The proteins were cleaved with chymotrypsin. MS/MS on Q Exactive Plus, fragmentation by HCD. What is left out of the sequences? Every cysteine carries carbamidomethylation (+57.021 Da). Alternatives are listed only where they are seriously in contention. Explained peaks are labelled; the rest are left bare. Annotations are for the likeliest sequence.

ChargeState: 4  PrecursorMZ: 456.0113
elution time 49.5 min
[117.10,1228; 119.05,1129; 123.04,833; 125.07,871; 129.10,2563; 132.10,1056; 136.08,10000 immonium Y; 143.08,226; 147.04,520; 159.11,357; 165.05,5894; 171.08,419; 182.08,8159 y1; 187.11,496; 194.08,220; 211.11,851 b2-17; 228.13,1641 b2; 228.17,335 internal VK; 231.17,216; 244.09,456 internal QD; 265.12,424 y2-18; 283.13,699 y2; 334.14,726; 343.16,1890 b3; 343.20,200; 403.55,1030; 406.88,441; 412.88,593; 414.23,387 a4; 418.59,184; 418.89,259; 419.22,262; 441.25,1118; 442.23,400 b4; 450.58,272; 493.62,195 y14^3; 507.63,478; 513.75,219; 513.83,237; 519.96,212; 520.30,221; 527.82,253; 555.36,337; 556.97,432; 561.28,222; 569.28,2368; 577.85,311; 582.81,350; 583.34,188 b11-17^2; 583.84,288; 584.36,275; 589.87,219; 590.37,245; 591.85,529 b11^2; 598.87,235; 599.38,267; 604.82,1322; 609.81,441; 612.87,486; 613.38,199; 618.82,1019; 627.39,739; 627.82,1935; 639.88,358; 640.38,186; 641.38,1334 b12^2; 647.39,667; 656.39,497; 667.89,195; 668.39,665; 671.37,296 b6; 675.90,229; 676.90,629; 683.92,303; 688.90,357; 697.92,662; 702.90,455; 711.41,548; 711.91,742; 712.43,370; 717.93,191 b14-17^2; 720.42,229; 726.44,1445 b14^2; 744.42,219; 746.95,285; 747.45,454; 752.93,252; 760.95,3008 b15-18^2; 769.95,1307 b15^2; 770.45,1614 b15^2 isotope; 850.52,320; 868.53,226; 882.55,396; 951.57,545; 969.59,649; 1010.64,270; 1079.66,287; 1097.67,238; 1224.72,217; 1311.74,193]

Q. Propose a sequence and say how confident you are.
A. VQDVKTGKVRAVIGSTY
How sure: almost certain